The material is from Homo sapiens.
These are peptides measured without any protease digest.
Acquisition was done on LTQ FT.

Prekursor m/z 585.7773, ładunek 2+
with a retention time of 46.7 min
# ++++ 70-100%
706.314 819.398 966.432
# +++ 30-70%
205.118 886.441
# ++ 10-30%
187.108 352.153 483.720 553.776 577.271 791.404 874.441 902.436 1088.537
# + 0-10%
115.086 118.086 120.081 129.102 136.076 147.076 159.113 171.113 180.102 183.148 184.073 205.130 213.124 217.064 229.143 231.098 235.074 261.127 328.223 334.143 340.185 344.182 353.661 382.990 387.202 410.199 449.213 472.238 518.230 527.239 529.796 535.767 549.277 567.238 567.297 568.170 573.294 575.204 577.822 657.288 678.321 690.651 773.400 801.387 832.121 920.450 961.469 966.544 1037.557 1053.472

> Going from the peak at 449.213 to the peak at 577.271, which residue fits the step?
For a gap of 128.058, the match is glutamine (Q), with residue mass 128.059.

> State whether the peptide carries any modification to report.
Yes. To report: oxidation on M7.

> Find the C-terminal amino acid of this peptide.
V = valine.

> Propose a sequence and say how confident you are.
REYQELM[Oxidation]SV
Assignment confidence: near certain, 99%

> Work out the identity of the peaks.
819.40 b6; 966.43 b7; 706.31 b5; 205.12 y2; 577.27 b4; 791.40 a6; 483.72 b7^2+; 902.44 b7-CH4SO; 352.15 y3; 187.11 y2-H2O; 553.78 p-CH4SO^2+; 334.14 y3-H2O; 1053.47 b8; 678.32 a5; 136.08 imm(Y); 801.39 b6-H2O; 353.66 b5^2+; 527.24 b8^2+; 518.23 b8-H2O^2+; 217.06 int. M[Oxidation]S-H2O; 261.13 int. LM[Oxidation]; 549.28 a4; 449.21 b3; 118.09 y1; 410.20 b6^2+; 235.07 int. M[Oxidation]S